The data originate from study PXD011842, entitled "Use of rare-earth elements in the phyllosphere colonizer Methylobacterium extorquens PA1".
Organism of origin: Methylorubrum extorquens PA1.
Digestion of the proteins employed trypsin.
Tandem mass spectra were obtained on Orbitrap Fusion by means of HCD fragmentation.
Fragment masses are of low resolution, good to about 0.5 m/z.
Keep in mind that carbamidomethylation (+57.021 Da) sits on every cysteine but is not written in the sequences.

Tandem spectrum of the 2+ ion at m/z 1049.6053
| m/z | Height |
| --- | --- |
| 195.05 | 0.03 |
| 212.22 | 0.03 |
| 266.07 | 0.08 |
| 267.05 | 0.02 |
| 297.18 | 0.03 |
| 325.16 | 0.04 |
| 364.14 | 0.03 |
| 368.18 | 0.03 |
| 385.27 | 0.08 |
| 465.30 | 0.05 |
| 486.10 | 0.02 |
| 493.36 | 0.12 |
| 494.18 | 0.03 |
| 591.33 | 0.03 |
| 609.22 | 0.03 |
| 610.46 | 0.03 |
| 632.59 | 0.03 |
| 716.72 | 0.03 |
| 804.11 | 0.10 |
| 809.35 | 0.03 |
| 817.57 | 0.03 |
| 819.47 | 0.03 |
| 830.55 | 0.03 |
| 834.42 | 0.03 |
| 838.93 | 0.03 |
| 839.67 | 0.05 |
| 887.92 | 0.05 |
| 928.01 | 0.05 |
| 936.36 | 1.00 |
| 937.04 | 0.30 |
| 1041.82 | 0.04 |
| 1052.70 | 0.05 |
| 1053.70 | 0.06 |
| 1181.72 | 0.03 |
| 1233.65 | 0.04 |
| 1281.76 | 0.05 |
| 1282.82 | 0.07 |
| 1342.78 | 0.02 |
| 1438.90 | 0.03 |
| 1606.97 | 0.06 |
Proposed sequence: GGLPPAPAGVTQPSLAVTVPLR
How sure: 0.90
Alternatives: n/a
Formula: C95H160N26O27; Theoretical neutral mass: 2097.1946 Da; Precursor mass error: +0.7 ppm; Share of listed intensity explained: 53%; Bonds covered: 7 of 21; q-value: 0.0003; Measured neutral mass: 2097.196 Da; Order taken from the database: G1-L3, P7-V10, T11-Q12, P13-V19, P20-R22
Labelled peaks:
mz,ion
297.18,a4
325.16,b4
368.18,y3-NH3
385.27,y3
465.30,a6
493.36,b6
494.18,b6 isotope
817.57,b10
838.93,y17++
936.36,y19++
1052.70,y10
1281.76,y12